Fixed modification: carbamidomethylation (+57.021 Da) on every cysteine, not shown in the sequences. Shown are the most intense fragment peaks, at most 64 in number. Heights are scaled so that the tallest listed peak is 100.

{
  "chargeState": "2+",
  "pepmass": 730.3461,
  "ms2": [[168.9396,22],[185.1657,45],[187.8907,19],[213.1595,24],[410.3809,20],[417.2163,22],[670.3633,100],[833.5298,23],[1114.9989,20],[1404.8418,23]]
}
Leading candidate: IVEGEDM(+15.99)PGVQNR [strong]
Mods: oxidation on M7 | Backbone bonds with an ion: 3 of 12 | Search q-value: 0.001 | Neutral mass: 1458.678 Da
Marked peaks: 185.1657: a2; 213.1595: b2; 417.2163: y3; 670.3633: y6

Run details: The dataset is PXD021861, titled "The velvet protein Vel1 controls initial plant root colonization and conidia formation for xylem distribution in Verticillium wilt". Biological source: Verticillium dahliae JR2. Protein cleavage by trypsin. Acquisition was done on Q Exactive HF. These are deconvoluted peaks, so an ion of higher charge, the precursor included, can appear at its 1+ m/z.